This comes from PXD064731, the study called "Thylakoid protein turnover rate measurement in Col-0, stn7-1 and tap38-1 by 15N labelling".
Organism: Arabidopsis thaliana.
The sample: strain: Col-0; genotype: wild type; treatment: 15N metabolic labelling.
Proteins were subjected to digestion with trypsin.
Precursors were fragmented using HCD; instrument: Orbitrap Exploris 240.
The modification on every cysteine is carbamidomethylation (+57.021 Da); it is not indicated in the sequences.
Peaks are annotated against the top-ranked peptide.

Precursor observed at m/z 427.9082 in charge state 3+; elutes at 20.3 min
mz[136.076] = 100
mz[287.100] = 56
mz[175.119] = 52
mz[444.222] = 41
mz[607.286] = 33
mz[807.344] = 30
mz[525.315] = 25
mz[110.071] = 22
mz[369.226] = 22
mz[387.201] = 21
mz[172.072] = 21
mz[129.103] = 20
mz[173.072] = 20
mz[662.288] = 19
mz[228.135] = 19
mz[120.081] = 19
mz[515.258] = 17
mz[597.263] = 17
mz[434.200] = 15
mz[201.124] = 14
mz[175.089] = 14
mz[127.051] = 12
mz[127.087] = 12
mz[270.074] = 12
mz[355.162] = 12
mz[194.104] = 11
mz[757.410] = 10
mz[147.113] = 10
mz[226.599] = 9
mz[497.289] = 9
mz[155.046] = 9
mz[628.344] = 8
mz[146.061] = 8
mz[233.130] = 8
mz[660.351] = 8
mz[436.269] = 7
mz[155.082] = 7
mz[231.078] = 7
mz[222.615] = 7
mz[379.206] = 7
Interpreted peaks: 175.119: y1 +R, 369.226: y3 +PP, 497.289: y4 +Q, 660.351: y5 +Y, 757.410: y6 +P, 379.206: y6++, 525.315: b5, 120.081: b2-NH3++, 436.269: b4-H2O, 136.076: Imm-Y
Peptide candidates: {"RVPTAPYQPPR": "99%"}
Monoisotopic mass: 1280.6990 Da
Intensity explained: 34%
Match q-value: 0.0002